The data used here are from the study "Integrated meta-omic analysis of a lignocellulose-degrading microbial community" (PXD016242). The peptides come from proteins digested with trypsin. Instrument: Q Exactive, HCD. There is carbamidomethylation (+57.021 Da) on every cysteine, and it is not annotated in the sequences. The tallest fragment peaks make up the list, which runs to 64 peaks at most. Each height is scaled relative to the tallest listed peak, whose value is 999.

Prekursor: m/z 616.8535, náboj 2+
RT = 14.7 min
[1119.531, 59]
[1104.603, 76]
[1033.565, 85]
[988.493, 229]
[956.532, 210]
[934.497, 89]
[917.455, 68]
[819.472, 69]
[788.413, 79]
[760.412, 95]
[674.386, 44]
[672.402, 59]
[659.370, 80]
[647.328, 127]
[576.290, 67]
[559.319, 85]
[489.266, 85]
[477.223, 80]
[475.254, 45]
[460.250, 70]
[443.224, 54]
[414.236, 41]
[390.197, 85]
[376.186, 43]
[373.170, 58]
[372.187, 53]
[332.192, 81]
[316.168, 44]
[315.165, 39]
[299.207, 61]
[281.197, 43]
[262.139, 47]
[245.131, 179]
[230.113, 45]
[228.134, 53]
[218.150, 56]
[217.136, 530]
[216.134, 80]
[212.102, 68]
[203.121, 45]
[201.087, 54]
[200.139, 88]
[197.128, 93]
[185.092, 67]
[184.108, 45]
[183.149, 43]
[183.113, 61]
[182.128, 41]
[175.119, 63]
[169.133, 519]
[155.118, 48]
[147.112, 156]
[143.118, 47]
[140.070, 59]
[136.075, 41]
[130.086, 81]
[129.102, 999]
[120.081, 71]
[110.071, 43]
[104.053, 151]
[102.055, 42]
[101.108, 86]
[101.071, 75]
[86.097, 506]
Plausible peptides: {"KAVDFLVQNAK": "confident, 99%"}
Mods: none; Intensity explained: 46%; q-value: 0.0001; Protein: Trigger factor (tig, A3DJ09); Organism: Acetivibrio thermocellus; Precursor neutral mass: 1231.692 Da; Stretches of unproven order: none
Assignments:
| m/z | ion |
|---|---|
| 86.097 | L/I immonium |
| 101.071 | Q immonium |
| 101.108 | a1 |
| 120.081 | F immonium |
| 129.102 | y1-H2O |
| 130.086 | y1-NH3 |
| 147.112 | y1 |
| 182.128 | b2-H2O |
| 183.113 | b2-NH3 |
| 200.139 | b2 |
| 218.150 | y2 |
| 281.197 | b3-H2O |
| 299.207 | b3 |
| 315.165 | y3-NH3 |
| 332.192 | y3 |
| 376.186 | internal DFL |
| 414.236 | b4 |
| 443.224 | y4-NH3 |
| 460.250 | y4 |
| 475.254 | internal VDFL |
| 559.319 | y5 |
| 672.402 | y6 |
| 674.386 | b6 |
| 819.472 | y7 |
| 934.497 | y8 |
| 1033.565 | y9 |
| 1104.603 | y10 |